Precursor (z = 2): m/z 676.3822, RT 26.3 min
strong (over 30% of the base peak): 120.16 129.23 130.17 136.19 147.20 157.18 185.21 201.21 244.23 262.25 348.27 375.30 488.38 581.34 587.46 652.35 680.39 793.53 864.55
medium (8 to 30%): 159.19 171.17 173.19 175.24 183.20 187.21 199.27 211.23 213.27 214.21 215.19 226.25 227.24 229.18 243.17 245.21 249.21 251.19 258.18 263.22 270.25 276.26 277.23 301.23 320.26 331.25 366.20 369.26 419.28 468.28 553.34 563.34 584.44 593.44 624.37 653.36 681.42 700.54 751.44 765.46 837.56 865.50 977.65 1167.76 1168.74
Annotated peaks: {"y1+": 147.20, "y2+": 262.25, "y3+": 375.30, "y4+": 488.38, "y5+": 587.46, "y6+": 700.54, "y7+": 837.56, "y7++": 419.28, "y11+": 1167.76, "y11++": 584.44, "b2+": 185.21, "b7+": 652.35, "b8+": 765.46, "b9+": 864.55, "b10+": 977.65, "y1-H2O+": 129.23, "a2+": 157.18, "a3+": 244.23, "a4+": 301.23, "a7+": 624.37, "b7+ iso1": 653.36, "b9+ iso1": 865.50, "y11+ iso1": 1168.74}
Possible identities:
* IASGADHLVLLDK, 0.99
Formula: C60H102N16O19 | Share of listed intensity explained: 47% | Cleavages seen: 8 of 12 | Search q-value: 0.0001 | Neutral mass: 1350.750 Da | Order not shown by the fragments: I1-A2, S3-D6

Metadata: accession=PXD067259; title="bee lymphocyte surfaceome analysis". Species of origin: Apis mellifera. Experimental condition: material: hemocytes; extract: cell-surface tryptic shaving peptides. Proteolysis was carried out with trypsin. Instrument used: Orbitrap Exploris 240. Fragmentation used: HCD. Fragment m/z values are accurate only to about 0.5.